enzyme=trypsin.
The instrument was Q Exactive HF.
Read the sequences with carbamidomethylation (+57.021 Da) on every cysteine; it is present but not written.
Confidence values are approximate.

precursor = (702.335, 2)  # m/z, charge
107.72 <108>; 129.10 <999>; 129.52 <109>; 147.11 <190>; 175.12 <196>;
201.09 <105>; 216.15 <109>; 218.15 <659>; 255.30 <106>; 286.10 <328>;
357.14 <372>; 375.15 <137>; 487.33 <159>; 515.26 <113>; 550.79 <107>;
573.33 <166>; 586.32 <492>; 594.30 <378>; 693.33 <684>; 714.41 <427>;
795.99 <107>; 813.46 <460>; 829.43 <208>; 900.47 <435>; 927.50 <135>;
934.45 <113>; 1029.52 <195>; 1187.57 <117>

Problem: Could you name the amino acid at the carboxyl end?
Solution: Lysine, symbol K.

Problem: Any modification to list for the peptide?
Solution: The answer is no.

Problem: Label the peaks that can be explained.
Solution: 129.10 is y1-H2O+; 147.11 is y1+; 201.09 is int(AE); 218.15 is y2+; 286.10 is b3-H2O+; 357.14 is b4-H2O+; 375.15 is b4+; 515.26 is y10++; 550.79 is y11++; 586.32 is y6+; 594.30 is y12++; 693.33 is p-H2O++; 714.41 is y7+; 829.43 is y8+; 900.47 is y9+; 1029.52 is y10+; 1187.57 is y12+

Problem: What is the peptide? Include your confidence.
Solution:
* ESSAEADKPAAEAK [99%]

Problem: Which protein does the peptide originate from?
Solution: Chromodomain-helicase-DNA-binding protein Mi-2 homolog (A0A7M7HD64), residues 1654 to 1667; it is shared, with other genes numbering 4.

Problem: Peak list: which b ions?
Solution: b4.

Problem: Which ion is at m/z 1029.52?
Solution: Peak at m/z 1029.52, assigned y10+: the last 10 residues (EADKPAAEAK), charge 1+.